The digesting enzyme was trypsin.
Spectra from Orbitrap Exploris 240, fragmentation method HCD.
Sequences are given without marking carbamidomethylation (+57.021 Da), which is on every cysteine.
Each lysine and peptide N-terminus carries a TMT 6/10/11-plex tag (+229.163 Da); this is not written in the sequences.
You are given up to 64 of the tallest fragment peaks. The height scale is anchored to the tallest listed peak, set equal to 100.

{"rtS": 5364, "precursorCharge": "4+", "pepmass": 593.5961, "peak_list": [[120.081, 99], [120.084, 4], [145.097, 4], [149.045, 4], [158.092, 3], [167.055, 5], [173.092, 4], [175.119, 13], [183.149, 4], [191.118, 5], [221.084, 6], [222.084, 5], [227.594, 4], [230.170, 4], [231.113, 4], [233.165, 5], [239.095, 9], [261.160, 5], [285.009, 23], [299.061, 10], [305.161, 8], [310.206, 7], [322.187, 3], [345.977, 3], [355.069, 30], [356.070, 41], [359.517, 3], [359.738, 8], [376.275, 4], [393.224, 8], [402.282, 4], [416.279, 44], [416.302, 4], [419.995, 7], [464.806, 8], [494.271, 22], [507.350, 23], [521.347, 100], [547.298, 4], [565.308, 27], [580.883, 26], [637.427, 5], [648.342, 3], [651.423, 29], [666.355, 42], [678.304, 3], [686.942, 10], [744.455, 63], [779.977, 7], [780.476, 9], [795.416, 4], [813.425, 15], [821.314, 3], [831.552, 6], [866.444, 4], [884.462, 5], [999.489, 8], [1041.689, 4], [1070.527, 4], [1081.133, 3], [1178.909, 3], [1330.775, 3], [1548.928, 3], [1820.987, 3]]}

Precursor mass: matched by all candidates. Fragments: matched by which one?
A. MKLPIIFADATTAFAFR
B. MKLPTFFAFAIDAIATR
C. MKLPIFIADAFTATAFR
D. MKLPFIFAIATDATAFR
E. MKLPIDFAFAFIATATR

C, i.e. MKLPIFIADAFTATAFR. b and y ions matched to peaks: 17 for A, 5 for B, 20 for C, 9 for D and 7 for E.

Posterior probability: 99%
Matched peaks:
mz,ion
120.081,immonium F
145.097,internal-TA-CO
158.092,y1-NH3
173.092,internal-TA
175.119,y1
230.170,whole tag
233.165,internal-IF-CO
261.160,internal-IF
305.161,y2-NH3
322.187,y2
359.738,b2(2+)
393.224,y3
416.279,b3(2+)
464.806,b4(2+)
494.271,y4
521.347,b5(2+)
547.298,y5-H2O
565.308,y5
648.342,y6-H2O
651.423,b7(2+)
666.355,y6
686.942,b8(2+)
744.455,b9(2+)
779.977,b10(2+)
780.476,b10(2+) M+1
795.416,y7-H2O
813.425,y7
831.552,b3
866.444,y8-H2O
884.462,y8
999.489,y9
1041.689,b5
1070.527,y10